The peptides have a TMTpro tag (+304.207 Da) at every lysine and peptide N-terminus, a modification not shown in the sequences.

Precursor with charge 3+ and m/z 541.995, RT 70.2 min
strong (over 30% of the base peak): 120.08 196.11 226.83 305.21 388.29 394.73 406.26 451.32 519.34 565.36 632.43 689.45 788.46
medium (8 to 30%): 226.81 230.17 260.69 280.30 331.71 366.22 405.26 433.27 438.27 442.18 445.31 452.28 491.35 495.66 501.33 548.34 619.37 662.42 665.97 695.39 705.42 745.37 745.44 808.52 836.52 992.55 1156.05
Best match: TIIGFGS(-h2o)PNK
Confidence in the match: 0.90
Other contenders: nothing close
Modifications: dehydration on S7
Theoretical neutral mass: 1622.9641 Da
Backbone bonds with an ion: 9 of 9
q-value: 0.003
Order not shown by the fragments: none
Marked peaks: 451.32 y1; 565.36 y2; 662.42 y3; 331.71 y3++; 366.22 y4++; 788.46 y5; 394.73 y5++; 992.55 y7; 406.26 b1; 519.34 b2; 632.43 b3; 689.45 b4; 836.52 b5; 548.34 y2-NH3; 501.33 b2-H2O; 491.35 a2; 808.52 a5; 120.08 F immonium; 305.21 intact tag

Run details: The digestion used trypsin. Analysis was carried out on Orbitrap Fusion Lumos.